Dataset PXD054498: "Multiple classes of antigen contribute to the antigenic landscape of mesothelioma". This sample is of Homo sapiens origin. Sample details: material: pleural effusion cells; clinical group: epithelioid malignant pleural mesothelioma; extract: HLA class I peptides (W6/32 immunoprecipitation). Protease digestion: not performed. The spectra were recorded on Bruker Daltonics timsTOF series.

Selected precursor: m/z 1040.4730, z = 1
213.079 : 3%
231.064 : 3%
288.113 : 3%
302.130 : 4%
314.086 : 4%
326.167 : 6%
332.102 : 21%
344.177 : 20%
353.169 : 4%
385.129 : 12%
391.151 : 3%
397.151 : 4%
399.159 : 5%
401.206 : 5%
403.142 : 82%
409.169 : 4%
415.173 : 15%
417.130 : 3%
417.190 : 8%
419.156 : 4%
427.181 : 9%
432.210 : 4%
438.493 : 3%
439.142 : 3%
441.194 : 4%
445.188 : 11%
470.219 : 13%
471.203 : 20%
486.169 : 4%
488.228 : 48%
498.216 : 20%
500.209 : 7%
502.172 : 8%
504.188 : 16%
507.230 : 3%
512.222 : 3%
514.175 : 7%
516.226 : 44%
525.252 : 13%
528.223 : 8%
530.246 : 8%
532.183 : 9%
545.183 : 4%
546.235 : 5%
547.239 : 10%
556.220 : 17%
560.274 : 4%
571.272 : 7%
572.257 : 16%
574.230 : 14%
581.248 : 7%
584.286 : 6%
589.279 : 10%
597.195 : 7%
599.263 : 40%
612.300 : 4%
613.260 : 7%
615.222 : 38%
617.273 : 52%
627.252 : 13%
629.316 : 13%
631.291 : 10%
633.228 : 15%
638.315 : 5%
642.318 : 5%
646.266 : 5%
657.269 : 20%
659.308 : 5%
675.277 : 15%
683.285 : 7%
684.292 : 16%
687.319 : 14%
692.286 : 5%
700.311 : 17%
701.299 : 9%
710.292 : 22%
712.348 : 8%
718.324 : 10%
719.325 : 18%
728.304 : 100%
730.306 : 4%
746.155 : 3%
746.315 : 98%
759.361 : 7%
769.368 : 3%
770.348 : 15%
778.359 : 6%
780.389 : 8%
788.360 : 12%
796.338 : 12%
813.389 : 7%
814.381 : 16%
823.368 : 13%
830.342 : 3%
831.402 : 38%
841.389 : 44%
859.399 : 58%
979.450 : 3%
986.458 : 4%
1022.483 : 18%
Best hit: ATDDITELY
Confidence: 99%
Other contenders: nothing close
Formula: C45H69N9O19 | Calculated mass: 1039.4710 Da | Explained intensity: 51% | Backbone bonds with an ion: 6 of 8 | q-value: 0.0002 | Taxon: Homo sapiens | Precursor neutral mass: 1039.466 Da
Marked peaks: 231.064 is internal-DD | 288.113 is b3 | 326.167 is internal-ITE-H2O | 332.102 is internal-TDD | 344.177 is internal-ITE | 385.129 is b4-H2O | 403.142 is b4 | 445.188 is internal-TDDI | 488.228 is a5 | 498.216 is b5-H2O | 516.226 is b5 | 525.252 is y4 | 589.279 is a6 | 599.263 is b6-H2O | 617.273 is b6 | 718.324 is a7 | 728.304 is b7-H2O | 746.315 is b7 | 831.402 is a8 | 841.389 is b8-H2O | 859.399 is b8